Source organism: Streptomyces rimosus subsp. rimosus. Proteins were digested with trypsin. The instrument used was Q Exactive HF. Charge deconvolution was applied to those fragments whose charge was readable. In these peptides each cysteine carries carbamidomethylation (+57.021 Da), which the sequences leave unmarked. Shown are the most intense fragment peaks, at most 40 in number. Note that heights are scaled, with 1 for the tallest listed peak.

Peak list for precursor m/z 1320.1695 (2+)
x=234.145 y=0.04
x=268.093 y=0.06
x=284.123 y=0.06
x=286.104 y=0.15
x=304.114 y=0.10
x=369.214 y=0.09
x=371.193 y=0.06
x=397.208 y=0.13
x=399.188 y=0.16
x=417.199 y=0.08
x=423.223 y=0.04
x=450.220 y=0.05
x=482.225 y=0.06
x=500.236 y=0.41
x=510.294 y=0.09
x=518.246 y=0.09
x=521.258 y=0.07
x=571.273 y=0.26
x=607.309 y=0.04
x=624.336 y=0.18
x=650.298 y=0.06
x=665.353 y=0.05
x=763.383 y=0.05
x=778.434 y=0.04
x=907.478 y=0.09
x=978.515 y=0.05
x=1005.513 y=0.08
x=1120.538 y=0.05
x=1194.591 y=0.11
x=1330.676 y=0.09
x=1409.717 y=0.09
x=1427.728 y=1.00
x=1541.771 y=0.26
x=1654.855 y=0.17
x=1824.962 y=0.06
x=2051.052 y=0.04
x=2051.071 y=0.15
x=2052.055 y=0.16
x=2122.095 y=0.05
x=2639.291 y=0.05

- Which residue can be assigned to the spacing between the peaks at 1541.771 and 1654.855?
  The gap is 113.084, which matches leucine or isoleucine (L/I), residue mass 113.084.

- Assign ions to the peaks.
  y2 234.145, int(PEG) 284.123, b3-H2O 286.104, b3 304.114, int(PEGI) 397.208, b4-H2O 399.188, b4 417.199, int(PPID) 423.223, y4 450.220, b5-H2O 500.236, int(PEGII) 510.294, b5 518.246, y5 521.258, b6-H2O 571.273, int(PEGIIN) 624.336, y6 650.298, int(PPIDEL) 665.353, y7 763.383, y9 1005.513, y10 1120.538, b12-H2O 1194.591, y12 1330.676, y13-H2O 1409.717, y13 1427.728, y14 1541.771, y15 1654.855, y17 1824.962, y19 2051.052, y20 2122.095

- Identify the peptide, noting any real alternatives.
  {"(ac)-SSSITAPEGIINPPIDELLEATDSK": "very high, 99%"}

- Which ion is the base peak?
  Peak m/z 1427.728 -> y13: the last 13 residues (PPIDELLEATDSK), charge 1+.

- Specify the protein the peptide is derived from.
  DNA-directed RNA polymerase subunit omega (rpoZ, A0ABY3ZAS0), residues 2 to 26.